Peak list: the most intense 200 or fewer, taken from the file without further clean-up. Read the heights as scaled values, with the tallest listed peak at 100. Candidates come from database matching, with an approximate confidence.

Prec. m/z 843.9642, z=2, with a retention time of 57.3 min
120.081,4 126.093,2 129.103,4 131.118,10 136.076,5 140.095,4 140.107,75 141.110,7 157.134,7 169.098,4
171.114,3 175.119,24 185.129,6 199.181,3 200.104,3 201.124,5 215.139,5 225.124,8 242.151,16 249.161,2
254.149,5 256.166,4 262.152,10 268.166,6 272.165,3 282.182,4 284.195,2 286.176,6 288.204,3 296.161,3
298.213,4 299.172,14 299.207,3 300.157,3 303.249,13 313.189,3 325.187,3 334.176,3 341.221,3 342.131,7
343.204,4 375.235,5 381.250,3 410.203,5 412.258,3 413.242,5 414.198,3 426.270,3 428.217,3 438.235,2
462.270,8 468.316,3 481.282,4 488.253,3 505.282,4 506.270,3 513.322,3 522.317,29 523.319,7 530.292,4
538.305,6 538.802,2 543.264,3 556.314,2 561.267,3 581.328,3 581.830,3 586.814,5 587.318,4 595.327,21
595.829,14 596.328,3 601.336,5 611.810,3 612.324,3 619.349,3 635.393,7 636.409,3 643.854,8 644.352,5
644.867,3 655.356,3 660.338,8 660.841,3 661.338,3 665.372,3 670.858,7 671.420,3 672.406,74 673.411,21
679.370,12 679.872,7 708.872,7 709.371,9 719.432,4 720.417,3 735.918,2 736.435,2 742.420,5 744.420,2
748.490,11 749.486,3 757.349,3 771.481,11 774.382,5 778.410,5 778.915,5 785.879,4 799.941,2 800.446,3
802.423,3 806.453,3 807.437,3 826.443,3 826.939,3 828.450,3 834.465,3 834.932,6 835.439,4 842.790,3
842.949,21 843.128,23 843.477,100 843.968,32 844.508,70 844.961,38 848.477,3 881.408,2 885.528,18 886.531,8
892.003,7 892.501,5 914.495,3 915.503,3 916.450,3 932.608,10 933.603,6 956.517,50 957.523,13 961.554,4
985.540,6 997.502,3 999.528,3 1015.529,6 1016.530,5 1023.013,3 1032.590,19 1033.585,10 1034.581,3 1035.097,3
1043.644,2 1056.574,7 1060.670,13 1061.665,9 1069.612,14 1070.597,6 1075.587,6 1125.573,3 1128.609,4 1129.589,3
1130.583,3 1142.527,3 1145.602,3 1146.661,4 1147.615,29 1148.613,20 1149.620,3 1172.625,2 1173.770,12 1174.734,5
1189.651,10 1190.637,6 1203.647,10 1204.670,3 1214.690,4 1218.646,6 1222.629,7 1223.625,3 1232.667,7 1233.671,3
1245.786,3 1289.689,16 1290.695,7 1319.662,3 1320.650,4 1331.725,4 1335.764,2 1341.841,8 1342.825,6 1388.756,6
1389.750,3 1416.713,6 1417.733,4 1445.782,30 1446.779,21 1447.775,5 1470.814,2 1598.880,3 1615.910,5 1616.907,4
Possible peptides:
* LQGGK[Propionyl]DFNVPLSISR: probable
Chemical formula: C75H123N21O23 | Theoretical neutral mass: 1685.9101 Da | Intensity explained: 27% | Cleavages seen: 12 of 14 | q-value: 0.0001 | Protein: PDZ and LIM domain protein 7 (PDLIM7, Q9NR12) | Position in protein: 18-32 | Taxon: Homo sapiens
Identified fragments: immonium F 120.08, y1 175.12, b2-NH3 225.12, b2 242.15, y2 262.15, b3 299.17, y3 375.24, GGK[Propionyl]D internal 414.20, y4 462.27, K[Propionyl]DFN internal 561.27, y6 672.41, y6 iso1 673.41, y7 771.48, y14-H2O++ 778.41, y14-H2O++ iso1 778.92, precursor++ 843.97, y8 885.53, y8 iso1 886.53, b8 916.45, b9 1015.53, b9 iso1 1016.53, y9 1032.59, y9 iso1 1033.59, y9 iso2 1034.58, y10 1147.62, y10 iso1 1148.61, y10 iso2 1149.62, y11 1331.73, y12 1388.76, y12 iso1 1389.75, y13 1445.78, y13 iso1 1446.78, y13 iso2 1447.78

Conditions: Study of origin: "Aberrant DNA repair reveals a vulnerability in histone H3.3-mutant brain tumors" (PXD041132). Species: Homo sapiens. Peptides were produced with trypsin as the protease. The peptide ions were fragmented by HCD; the mass spectrometer was Q Exactive HF.